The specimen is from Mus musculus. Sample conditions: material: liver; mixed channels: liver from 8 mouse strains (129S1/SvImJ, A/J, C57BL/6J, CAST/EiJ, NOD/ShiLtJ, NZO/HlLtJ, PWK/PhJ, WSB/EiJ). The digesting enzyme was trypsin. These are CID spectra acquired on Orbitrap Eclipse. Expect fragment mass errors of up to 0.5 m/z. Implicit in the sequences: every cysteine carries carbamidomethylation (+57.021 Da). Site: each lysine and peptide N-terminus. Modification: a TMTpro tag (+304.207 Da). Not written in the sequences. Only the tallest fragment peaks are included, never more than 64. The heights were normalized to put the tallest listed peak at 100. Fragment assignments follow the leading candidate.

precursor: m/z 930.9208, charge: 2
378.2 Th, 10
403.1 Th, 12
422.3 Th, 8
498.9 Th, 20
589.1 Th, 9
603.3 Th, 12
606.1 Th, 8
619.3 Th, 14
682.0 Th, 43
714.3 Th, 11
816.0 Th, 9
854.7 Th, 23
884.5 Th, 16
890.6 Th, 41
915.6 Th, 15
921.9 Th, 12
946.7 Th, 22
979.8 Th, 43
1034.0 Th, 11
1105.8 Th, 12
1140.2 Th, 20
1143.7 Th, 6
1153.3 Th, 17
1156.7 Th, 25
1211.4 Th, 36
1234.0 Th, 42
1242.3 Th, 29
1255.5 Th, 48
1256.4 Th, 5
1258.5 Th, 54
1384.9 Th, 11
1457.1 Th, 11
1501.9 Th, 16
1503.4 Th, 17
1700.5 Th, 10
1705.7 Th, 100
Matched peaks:
| m/z | ion |
|---|---|
| 603.3 | y5 |
| 1255.5 | y10 |
| 884.5 | b5 |
| 1143.7 | b7 +CV |
| 1258.5 | b8 +D |
| 619.3 | y10-H2O++ |
| 378.2 | a1 |
| 921.9 | p-H2O++ |
| 1256.4 | y10 isotope |
Plausible peptides:
#1 TAEDYCVDENGQR (99%)
Modifications: only the fixed ones | Formula: C69[13C]7H118N20[15N]2O30S | Mass error: -0.5 ppm | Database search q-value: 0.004 | Observed mass: 1859.827 Da | Residues whose order the peaks leave open: T1-E3, D4-Y5, C6-V7, E9-R13